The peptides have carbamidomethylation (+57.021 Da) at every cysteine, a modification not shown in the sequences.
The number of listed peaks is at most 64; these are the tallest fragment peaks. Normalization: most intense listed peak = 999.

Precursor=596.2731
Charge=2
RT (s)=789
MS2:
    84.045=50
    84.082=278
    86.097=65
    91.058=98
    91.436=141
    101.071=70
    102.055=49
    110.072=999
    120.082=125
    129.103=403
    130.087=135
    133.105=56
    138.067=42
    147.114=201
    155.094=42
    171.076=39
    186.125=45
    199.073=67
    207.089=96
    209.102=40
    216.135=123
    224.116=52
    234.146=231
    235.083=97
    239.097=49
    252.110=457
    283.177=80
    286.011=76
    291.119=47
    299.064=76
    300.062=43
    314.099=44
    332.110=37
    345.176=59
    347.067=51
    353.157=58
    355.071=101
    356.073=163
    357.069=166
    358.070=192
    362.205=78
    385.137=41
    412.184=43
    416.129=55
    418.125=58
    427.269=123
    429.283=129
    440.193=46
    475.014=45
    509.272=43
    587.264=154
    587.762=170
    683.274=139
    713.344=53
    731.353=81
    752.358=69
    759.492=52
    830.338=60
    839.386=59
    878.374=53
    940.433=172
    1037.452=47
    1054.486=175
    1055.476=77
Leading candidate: HNTSGGEFQSK
ID confidence: 0.99
Formula: C49H74N16O19; Calculated monoisotopic mass: 1190.5316 Da; Precursor error: +0.0 ppm; Explained intensity: 63%; Cleavages seen: 8 of 10; Protein match: Mediator of RNA polymerase II transcription subunit 1 (Med1, Q925J9); Protein positions: 1346-1356; Protein's organism: Mus musculus
Peak identities: 110.07 H immonium; 252.11 b2; 129.10 y1-18; 84.08 K-17 immonium; 234.15 y2; 147.11 y1; 1054.49 y10; 940.43 y9; 587.76 parent-17^2; 587.26 parent-18^2; 683.27 b7; 130.09 y1-17; 120.08 F immonium; 216.14 y2-18; 235.08 b2-17; 362.21 y3; 101.07 Q immonium; 752.36 y7; 830.34 b8; 839.39 y8; 345.18 y3-17; 353.16 b3; 224.12 a2; 84.05 E-18 immonium; 102.06 E immonium; 1037.45 y10-17; 440.19 b4; 509.27 y4

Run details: Taxonomy: Mus musculus. Conditions of this sample: strain: B16F10; material: cells; genotype: stable expression of TurboID-MFN2; extract: streptavidin pull-down of biotinylated proteins. The protease used was trypsin. Spectra from Q Exactive, fragmentation method HCD.